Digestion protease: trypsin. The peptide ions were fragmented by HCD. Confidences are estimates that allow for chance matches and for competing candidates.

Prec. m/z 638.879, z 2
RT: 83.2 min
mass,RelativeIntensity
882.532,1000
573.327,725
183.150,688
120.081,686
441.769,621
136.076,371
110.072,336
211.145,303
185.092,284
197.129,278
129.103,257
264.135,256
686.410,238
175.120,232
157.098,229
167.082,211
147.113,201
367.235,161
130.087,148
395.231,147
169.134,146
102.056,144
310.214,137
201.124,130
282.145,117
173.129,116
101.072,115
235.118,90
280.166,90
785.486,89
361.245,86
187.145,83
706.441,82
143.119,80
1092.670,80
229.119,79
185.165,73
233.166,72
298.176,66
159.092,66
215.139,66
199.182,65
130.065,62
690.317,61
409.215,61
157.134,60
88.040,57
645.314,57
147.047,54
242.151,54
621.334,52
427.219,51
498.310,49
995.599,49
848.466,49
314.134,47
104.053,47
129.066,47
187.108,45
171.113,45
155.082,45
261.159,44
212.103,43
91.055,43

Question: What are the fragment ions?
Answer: 147.113: y1; 361.245: y3; 573.327: y5; 686.410: y6; 882.532: y8; 441.769: y8++; 498.310: y9++; 1092.670: y10; 185.092: b2; 282.145: b3; 395.231: b4; 129.103: y1-H2O; 130.087: y1-NH3; 167.082: b2-H2O; 264.135: b3-H2O; 157.098: a2; 367.235: a4; 169.134: internal PV-CO; 183.150: internal PL-CO; 187.145: internal TI-CO; 197.129: internal PV; 211.145: internal PL; 215.139: internal TI; 280.166: internal SPL-H2O; 298.176: internal SPL; 310.214: internal LPV; 314.134: internal PDT; 427.219: internal IPDT; 88.040: imm(D)

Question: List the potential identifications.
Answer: PSPLPVIPDTIK (0.99)

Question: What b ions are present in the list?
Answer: b2, b3 and b4.

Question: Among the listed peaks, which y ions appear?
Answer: y1, y3, y5, y6, y8, y9 and y10.

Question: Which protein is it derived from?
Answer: E3 ubiquitin-protein ligase HUWE1 (HUWE1, Q7Z6Z7), residues 1932 to 1943.

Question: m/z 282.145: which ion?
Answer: Identity of m/z 282.145: b3 - the first 3 residues (PSP), charge 1+.